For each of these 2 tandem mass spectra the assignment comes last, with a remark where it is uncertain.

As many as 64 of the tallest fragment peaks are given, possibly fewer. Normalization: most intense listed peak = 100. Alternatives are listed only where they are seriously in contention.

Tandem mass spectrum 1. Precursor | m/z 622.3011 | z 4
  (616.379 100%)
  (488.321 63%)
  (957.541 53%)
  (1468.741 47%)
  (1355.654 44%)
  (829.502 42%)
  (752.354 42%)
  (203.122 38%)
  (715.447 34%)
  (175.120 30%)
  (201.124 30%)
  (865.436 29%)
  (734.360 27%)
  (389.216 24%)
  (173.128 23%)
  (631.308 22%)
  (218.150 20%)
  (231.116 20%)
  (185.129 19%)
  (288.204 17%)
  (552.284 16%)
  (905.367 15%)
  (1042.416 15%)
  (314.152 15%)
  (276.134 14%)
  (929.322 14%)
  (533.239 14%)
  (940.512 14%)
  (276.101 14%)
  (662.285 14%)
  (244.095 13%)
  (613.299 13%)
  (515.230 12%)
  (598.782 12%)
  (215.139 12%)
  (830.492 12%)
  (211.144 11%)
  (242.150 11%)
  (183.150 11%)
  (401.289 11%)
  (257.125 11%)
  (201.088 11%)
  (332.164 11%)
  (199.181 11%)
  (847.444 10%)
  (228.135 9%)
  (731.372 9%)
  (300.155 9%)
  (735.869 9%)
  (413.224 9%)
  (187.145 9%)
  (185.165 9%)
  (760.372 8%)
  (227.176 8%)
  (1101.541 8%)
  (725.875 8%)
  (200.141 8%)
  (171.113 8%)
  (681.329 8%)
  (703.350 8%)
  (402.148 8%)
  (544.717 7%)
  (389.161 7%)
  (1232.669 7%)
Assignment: not identified

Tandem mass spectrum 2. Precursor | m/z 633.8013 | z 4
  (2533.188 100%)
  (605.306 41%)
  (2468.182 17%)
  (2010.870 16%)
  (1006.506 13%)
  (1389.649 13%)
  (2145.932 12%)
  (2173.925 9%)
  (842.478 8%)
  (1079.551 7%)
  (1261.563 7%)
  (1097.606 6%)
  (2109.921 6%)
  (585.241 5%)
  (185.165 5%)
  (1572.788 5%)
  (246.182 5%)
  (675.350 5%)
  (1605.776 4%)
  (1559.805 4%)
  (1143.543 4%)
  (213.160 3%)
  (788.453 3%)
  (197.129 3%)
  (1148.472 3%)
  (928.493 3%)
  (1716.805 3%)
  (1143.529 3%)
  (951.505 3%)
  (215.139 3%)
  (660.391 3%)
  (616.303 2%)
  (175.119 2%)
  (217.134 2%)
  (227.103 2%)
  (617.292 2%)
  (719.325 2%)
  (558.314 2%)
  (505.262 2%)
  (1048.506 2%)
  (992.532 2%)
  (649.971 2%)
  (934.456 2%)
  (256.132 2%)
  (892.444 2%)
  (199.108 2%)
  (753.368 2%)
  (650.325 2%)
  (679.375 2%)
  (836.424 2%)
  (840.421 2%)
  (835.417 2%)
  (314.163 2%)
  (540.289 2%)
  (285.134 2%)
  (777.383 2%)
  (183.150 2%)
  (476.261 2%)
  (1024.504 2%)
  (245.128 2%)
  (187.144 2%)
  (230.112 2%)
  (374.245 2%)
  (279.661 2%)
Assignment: HFNE[+57.0215]YRDELKPFM[+15.9949]DDYLVK (0.15); alternatively [+57.0215]-HFNEYRDELKPFM[+15.9949]DDYLVK (0.15)
The site of the modification is ambiguous.
Peak labels (first sequence): 246.18 = y2, 285.13 = b2, 505.26 = y12^3, 585.24 = b4, 835.42 = y7-64, 1143.54 = y9, 1148.47 = b8, 1261.56 = b9, 1389.65 = b10, 1716.81 = b13-64, 2010.87 = b15, 2109.92 = b16-64, 2145.93 = a16, 2173.93 = b16

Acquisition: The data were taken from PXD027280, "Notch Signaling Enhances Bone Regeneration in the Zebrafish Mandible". The sample was taken from Danio rerio. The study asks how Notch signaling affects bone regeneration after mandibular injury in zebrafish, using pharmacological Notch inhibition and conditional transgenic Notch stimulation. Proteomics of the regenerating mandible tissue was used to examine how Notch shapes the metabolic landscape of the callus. Enzyme: trypsin. The instrument in this experiment was Q Exactive HF. Processing: isotope clusters collapsed and converted to charge 1; other peaks left as measured.